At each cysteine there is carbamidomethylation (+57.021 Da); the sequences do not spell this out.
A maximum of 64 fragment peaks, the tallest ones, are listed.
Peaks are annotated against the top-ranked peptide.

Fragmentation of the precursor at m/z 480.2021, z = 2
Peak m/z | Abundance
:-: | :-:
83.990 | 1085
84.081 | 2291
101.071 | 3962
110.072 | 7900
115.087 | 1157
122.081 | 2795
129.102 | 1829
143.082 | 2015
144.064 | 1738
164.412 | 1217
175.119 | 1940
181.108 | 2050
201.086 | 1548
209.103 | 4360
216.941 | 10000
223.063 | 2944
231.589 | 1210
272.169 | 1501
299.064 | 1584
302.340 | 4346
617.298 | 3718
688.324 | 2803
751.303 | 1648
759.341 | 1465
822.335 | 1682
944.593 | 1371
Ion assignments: y1 (175.119), y6 (751.303), y7 (822.335), b2 (209.103), a2 (181.108), imm(H) (110.072)
Peptide: HATDMNDR, probability 0.90
Mass error: -3.2 ppm | Explained intensity: 28% | Cleavages seen: 3 of 7 | Precursor neutral mass: 958.390 Da | Residues the ladder does not order: T3-D7

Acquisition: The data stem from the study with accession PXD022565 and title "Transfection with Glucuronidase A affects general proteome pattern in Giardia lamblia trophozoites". The sample material stems from Giardia duodenalis assemblage B. Sample details: strain: WBC6; material: trophozoites; genotype: wild type (untransfected); medium: modified TYI-S-33. Digestion of the proteins employed trypsin. MS/MS on Q Exactive HF, fragmentation by HCD.